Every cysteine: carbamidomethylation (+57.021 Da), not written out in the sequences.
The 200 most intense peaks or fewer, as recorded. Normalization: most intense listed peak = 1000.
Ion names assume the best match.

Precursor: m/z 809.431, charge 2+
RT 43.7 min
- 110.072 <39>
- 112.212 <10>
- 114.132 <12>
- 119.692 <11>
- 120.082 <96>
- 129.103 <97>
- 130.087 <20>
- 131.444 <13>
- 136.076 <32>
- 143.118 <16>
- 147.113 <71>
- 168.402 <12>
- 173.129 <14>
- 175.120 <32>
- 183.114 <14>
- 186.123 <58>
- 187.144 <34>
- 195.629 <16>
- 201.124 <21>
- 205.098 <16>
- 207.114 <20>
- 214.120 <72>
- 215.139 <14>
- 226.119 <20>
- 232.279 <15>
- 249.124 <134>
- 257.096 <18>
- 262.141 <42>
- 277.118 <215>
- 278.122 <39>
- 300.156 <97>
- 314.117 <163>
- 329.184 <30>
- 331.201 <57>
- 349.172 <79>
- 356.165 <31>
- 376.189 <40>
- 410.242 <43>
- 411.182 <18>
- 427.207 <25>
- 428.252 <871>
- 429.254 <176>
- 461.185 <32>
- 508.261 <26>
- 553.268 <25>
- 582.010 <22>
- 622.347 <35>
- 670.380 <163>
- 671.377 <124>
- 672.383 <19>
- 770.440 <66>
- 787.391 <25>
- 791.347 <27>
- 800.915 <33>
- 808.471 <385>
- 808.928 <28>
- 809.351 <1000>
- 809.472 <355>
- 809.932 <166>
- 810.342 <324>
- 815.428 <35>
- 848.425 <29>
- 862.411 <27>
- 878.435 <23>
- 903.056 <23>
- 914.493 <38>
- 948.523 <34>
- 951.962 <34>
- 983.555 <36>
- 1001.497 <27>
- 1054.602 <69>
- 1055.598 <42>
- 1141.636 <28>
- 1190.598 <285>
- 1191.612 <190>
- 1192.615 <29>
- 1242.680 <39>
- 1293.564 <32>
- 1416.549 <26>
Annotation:
- imm(F), 120.082
- y1-H2O, 129.103
- y1-NH3, 130.087
- y1, 147.113
- VT-CO internal, 173.129
- VT-H2O internal, 183.114
- NV-CO internal, 186.123
- VT internal, 201.124
- NV internal, 214.120
- a2, 249.124
- b2, 277.118
- b2 isotope, 278.122
- y3, 331.201
- b3, 376.189
- y4-H2O, 410.242
- y4, 428.252
- y4 isotope, 429.254
- y7, 770.440
- precursor-NH3(2+), 800.915
- b8, 848.425
- y9, 983.555
- y10, 1054.602
- y10 isotope, 1055.598
- y11, 1141.636
- b11, 1190.598
- b11 isotope, 1191.612
- b11 2nd isotope, 1192.615
- y12, 1242.680
First choice: FEVTSANVVKDPPSK [99%]
Elemental formula: C72H116N18O24
Bond coverage: 9 of 14
Source protein: Sorting nexin-21 (SNX21, Q969T3)
Species: Homo sapiens
Observed mass: 1616.847 Da
Order not fixed by the main ion series: F1-E2, N7-V8, V9-D11, P13-S14

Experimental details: Species: Homo sapiens. The spectra were recorded with HCD fragmentation.